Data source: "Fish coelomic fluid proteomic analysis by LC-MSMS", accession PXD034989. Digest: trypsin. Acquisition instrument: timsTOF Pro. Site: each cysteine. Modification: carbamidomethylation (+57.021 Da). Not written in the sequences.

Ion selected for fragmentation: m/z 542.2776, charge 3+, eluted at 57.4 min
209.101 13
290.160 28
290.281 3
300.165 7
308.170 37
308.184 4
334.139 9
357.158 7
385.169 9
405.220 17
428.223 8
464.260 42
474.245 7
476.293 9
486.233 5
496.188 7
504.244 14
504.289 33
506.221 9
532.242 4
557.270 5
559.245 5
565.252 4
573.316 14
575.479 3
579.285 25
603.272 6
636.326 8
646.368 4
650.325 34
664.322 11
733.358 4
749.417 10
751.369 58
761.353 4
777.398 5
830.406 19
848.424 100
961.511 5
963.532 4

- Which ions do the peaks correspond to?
  y_4 = 464.260; y_5 +D = 579.285; y_6 +A = 650.325; y_7 +T = 751.369; y_8 +P = 848.424; y_9 +L = 961.511; b_2 +HA = 209.101; b_3 +V = 308.170; b_4 +P = 405.220; b_5 +V = 504.289; b_6 +C = 664.322; b_7 +L = 777.398; y_3-NH3 = 300.165; y_7-H2O = 733.358; y_8-H2O = 830.406; b_3-H2O = 290.160; a_5 = 476.293; a_6 = 636.326; int. ADF = 334.139; int. PVC = 357.158; int. PTAD = 385.169; int. PTADFA = 603.272

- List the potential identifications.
  HAVPVCLPTADFAAR 99%

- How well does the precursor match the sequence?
  That is an error of -5.0 ppm, since the calculated m/z is 542.2803.

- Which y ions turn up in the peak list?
  y4, y5, y6, y7, y8 and y9.

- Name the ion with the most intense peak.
  The identity of the m/z 848.424 peak is y_8: the last 8 residues (PTADFAAR), charge 1+.

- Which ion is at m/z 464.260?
  Ion y_4 is the peak at m/z 464.260: the last 4 residues (FAAR), charge 1+.